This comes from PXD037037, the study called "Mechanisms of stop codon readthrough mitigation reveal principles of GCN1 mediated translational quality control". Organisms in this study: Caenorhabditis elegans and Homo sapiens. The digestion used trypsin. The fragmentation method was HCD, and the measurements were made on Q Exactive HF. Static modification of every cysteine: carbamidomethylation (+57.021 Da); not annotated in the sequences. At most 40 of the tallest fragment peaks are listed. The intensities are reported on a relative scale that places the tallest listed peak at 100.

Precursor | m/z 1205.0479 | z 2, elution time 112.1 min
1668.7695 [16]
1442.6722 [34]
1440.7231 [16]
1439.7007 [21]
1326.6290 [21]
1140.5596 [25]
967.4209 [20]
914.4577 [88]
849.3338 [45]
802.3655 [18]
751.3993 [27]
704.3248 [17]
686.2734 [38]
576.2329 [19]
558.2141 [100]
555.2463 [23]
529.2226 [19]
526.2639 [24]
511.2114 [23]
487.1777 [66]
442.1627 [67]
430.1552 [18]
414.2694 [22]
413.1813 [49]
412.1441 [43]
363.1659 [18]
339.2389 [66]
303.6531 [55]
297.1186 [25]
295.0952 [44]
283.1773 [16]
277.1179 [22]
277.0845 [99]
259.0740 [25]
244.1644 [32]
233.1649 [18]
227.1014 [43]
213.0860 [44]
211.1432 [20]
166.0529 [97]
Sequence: EGQDVPLKPDAEYPEWLFEM[Oxidation], 90%
Mods: oxidation on M20
Chemical formula: C110H157N23O36S
Calculated monoisotopic mass: 2408.0882 Da
Error: -2.9 ppm
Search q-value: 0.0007
Protein: Large ribosomal subunit protein mL54 (MRPL54, Q6P161)
Position in protein: 80-99
Protein's organism: Homo sapiens
Observed mass: 2408.081 Da
Cleavage: one end was not made by the enzyme
Order not fixed by the main ion series: E1-D4, P6-Y13, P14-E15
Assignments: 277.0845 is y2-H2O, 166.0529 is y1, 442.1627 is y3, 339.2389 is int PLK, 413.1813 is int PEW, 295.0952 is y2, 412.1441 is b4-H2O, 1442.6722 is b13, 297.1186 is b3-H2O, 526.2639 is int PEWL, 555.2463 is y4, 511.2114 is b5-H2O, 967.4209 is y7, 529.2226 is b5, 430.1552 is b4, 1668.7695 is b15